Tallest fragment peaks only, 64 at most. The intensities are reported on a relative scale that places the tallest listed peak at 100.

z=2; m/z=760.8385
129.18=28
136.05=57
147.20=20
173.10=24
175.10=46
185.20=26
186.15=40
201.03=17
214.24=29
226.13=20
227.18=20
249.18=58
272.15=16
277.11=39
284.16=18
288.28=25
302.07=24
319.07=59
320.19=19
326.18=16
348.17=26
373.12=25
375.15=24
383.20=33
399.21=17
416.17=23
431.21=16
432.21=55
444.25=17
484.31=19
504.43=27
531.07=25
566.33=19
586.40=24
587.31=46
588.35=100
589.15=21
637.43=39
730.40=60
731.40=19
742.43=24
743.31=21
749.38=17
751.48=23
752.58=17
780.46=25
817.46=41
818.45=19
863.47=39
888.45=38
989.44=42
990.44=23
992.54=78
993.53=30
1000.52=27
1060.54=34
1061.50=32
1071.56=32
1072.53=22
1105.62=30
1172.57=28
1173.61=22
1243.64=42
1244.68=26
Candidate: DGENLENNMESLR [high]
Modified residues: none
Formula: C59H97N19O26S
Error: +3.4 ppm
Intensity explained: 26%
Backbone bonds with an ion: 10 of 12
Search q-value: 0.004
From protein: Ras GTPase-activating protein 3 (Rasa3, Q60790)
Position in protein: 419-431
Taxon: Mus musculus
Observed mass: 1519.662 Da
Residues whose order the peaks leave open: D1-G2, N8-M9
What each peak is:
129.18=28 <none>
136.05=57 <none>
147.20=20 <none>
173.10=24 <b2>
175.10=46 <y1>
185.20=26 <none>
186.15=40 <none>
201.03=17 <none>
214.24=29 <none>
226.13=20 <none>
227.18=20 <none>
249.18=58 <none>
272.15=16 <none>
277.11=39 <none>
284.16=18 <b3-H2O>
288.28=25 <y2>
302.07=24 <b3>
319.07=59 <none>
320.19=19 <none>
326.18=16 <none>
348.17=26 <none>
373.12=25 <none>
375.15=24 <y3>
383.20=33 <none>
399.21=17 <b4-NH3>
416.17=23 <b4>
431.21=16 <none>
432.21=55 <y7^2+>
444.25=17 <none>
484.31=19 <none>
504.43=27 <y4>
531.07=25 <none>
566.33=19 <none>
586.40=24 <none>
587.31=46 <none>
588.35=100 <none>
589.15=21 <none>
637.43=39 <none>
730.40=60 <none>
731.40=19 <none>
742.43=24 <none>
743.31=21 <none>
749.38=17 <y6>
751.48=23 <none>
752.58=17 <none>
780.46=25 <none>
817.46=41 <none>
818.45=19 <none>
863.47=39 <y7>
888.45=38 <none>
989.44=42 <none>
990.44=23 <none>
992.54=78 <y8>
993.53=30 <y8 13C>
1000.52=27 <b9-NH3>
1060.54=34 <none>
1061.50=32 <none>
1071.56=32 <none>
1072.53=22 <none>
1105.62=30 <y9>
1172.57=28 <none>
1173.61=22 <none>
1243.64=42 <none>
1244.68=26 <none>

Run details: The biological source of the sample is Mus musculus. Enzyme used for proteolysis: trypsin. The measurements used Orbitrap Fusion Lumos as the mass spectrometer and HCD for fragmentation. Expect fragment mass errors of up to 0.5 m/z.